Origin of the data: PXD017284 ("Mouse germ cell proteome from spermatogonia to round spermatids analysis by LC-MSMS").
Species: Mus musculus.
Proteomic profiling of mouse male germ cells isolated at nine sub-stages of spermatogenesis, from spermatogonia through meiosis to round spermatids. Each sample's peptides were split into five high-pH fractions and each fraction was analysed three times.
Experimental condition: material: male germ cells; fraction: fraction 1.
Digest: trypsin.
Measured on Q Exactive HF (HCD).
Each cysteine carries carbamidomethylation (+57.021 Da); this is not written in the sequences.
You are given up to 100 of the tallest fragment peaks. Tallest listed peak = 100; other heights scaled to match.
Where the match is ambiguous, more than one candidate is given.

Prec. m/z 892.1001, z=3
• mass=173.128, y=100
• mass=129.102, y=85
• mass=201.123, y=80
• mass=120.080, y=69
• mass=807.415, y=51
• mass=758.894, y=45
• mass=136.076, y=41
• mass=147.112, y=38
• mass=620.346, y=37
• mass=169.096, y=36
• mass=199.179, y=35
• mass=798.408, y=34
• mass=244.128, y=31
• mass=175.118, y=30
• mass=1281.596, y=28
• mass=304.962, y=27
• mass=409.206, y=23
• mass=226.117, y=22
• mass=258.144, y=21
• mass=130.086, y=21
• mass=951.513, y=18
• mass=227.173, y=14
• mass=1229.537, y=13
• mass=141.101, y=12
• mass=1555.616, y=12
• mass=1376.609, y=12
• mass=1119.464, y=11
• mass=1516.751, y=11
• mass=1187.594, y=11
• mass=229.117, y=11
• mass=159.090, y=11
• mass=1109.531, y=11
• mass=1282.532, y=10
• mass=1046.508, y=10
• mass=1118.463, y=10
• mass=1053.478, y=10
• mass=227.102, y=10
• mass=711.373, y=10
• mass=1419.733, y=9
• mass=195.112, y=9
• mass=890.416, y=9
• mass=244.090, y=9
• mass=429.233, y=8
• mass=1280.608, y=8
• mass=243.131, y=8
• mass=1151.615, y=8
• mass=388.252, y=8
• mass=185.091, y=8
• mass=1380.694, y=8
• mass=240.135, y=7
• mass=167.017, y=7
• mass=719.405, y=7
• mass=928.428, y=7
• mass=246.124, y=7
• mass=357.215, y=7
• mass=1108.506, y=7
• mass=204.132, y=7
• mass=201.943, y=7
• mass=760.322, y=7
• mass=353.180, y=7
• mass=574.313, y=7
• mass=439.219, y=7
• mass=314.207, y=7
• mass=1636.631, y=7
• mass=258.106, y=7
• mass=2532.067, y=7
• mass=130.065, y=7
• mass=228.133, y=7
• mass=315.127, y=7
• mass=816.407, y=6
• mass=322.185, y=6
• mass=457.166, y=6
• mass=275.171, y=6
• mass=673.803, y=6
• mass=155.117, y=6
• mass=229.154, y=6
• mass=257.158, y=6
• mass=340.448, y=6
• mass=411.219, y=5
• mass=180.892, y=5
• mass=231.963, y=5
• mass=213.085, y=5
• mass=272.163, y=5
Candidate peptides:
#1 TVIDKPSPALEFFDNSDSHADIQK (99%)
Mods: none | Calculated monoisotopic mass: 2673.2922 Da | Precursor error: -5.1 ppm | Cleavages seen: 12 of 23 | Observed mass: 2673.278 Da
Annotation: 173.128 is a(2), 129.102 is y(1)-H2O, 201.123 is b(2), 120.080 is immonium F, 147.112 is y(1), 798.408 is y(7), 258.144 is y(2)-NH3, 130.086 is y(1)-NH3, 1229.537 is y(11), 1376.609 is y(12), 711.373 is y(6), 429.233 is b(4), 1151.615 is b(11), 388.252 is y(3), 357.215 is int(IDK), 353.180 is int(PSPA), 574.313 is y(5), 314.207 is b(3), 275.171 is y(2), 257.158 is y(2)-H2O, 411.219 is b(4)-H2O